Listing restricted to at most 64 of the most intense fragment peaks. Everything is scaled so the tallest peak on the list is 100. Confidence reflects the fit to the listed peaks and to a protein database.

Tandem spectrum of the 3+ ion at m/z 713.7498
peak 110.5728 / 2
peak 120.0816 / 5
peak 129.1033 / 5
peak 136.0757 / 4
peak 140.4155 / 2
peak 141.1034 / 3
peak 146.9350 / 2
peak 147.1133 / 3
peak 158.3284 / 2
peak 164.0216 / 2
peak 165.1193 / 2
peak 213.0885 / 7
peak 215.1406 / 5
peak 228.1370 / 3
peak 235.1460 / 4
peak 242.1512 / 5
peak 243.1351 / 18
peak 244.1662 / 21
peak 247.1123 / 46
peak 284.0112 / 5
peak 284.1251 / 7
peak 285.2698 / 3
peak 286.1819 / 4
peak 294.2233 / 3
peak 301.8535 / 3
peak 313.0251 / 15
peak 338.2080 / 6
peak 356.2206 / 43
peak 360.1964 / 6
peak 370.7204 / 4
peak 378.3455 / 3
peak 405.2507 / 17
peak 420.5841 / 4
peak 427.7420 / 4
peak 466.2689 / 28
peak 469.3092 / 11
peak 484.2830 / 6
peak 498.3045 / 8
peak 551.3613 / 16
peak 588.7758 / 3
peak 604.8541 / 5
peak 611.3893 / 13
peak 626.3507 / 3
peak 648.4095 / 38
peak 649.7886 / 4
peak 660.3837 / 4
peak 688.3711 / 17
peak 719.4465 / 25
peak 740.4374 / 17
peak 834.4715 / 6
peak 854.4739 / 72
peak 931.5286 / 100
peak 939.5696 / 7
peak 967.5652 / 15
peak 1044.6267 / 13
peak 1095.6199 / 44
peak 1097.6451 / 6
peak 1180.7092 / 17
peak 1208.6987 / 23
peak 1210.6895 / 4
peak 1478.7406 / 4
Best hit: RLLDLENIQIPDAPPPIPK
Estimated probability: 0.99
Elemental formula: C98H163N25O28
Precursor mass error: +8.2 ppm
Bonds covered: 13 of 18
Source protein: Engulfment and cell motility protein 1 (ELMO1, Q92556)
Protein's organism: Homo sapiens
Fragment annotation: 129.1033 -> y1-H2O | 147.1133 -> y1 | 213.0885 -> internal-PD | 215.1406 -> internal-LE-CO | 228.1370 -> internal-NI | 242.1512 -> internal-IQ | 243.1351 -> internal-LE | 244.1662 -> y2 | 284.1251 -> internal-PDA | 370.7204 -> b6^2+ | 405.2507 -> internal-PPPI | 427.7420 -> b7^2+ | 466.2689 -> y9^2+ | 484.2830 -> b8^2+ | 498.3045 -> b4 | 551.3613 -> y5 | 604.8541 -> b10^2+ | 611.3893 -> b5 | 648.4095 -> y6 | 719.4465 -> y7 | 740.4374 -> b6 | 834.4715 -> y8 | 854.4739 -> b7 | 931.5286 -> y9 | 939.5696 -> a8 | 967.5652 -> b8 | 1095.6199 -> b9 | 1180.7092 -> a10 | 1208.6987 -> b10

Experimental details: The origin of the sample is Homo sapiens. MS2 fragmentation method: HCD.